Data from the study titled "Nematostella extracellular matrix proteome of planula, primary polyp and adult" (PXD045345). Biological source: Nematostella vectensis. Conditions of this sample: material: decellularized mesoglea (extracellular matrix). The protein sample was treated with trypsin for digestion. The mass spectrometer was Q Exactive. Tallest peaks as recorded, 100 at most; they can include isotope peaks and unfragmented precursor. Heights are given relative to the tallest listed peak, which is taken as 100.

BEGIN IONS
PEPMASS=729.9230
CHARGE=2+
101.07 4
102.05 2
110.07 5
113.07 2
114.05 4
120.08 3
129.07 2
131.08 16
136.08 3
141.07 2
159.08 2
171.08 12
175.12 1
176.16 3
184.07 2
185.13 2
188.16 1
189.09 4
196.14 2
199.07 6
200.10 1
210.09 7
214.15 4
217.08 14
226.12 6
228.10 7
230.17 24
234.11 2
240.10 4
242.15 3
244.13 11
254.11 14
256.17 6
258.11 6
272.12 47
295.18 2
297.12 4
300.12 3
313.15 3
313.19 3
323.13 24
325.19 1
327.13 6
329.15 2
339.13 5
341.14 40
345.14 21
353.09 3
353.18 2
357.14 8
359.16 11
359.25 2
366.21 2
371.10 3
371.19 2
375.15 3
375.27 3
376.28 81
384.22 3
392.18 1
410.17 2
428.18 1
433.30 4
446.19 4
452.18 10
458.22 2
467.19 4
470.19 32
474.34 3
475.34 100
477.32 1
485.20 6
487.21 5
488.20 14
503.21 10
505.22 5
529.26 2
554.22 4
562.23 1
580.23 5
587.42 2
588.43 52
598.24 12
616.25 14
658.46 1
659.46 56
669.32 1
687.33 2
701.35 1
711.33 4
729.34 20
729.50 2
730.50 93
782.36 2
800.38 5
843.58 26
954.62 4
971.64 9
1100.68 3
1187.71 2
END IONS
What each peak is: 475.34 = y(2)+; 376.28 = y(1)+; 659.46 = y(4)+; 588.43 = y(3)+; 272.12 = b(3)+; 341.14 = b(4)-H2O+; 470.19 = b(5)-H2O+; 843.58 = y(6)+; 230.17 = whole tag; 345.14 = int SEQ; 131.08 = int GT-CO; 217.08 = int SE; 616.25 = b(6)+; 488.20 = b(5)+; 254.11 = b(3)-H2O+; 598.24 = b(6)-H2O+; 171.08 = b(2)+; 244.13 = a(3)+; 359.16 = b(4)+; 971.64 = y(7)+; 199.07 = int SE-H2O; 256.17 = int IAA; 258.11 = int EQ; 327.13 = int SEQ-H2O; 800.38 = b(8)+; 711.33 = b(7)-H2O+; 240.10 = int EQ-H2O; 101.07 = imm Q; 114.05 = b(1)+; 954.62 = y(7)-NH3+; 214.15 = int QI-CO; 446.19 = int TSEQ; 189.09 = int TS; 242.15 = int QI; 375.15 = int GTSE; 1100.68 = y(8)+; 384.22 = int QIAA; 313.19 = int QIA; 371.19 = int EQI; 159.08 = int GT; 353.18 = int EQI-H2O; 1187.71 = y(9)+; 141.07 = int GT-H2O; 782.36 = b(8)-H2O+; 185.13 = int IA; 458.22 = int SEQI; 359.25 = y(1)-NH3+; 102.05 = imm E
Best hit: [Acetyl]-AGTSEQIAAIVK[TMT6plex]
Posterior probability: 0.99
Mods: acetylation on the N-terminus and a TMT 6/10/11-plex tag on K12
Chemical formula: C61[13C]4H112N15[15N]O21
Calculated monoisotopic mass: 1457.8292 Da
Precursor mass error: +1.5 ppm
Share of listed intensity explained: 70%
Bonds covered: 10 of 11
Protein match: Aldehyde dehydrogenase domain-containing protein (NEMVEDRAFT_v1g170078, A7SFM8)
Residues: 2-13
Protein's organism: Nematostella vectensis
Residues the ladder does not order: I7-A8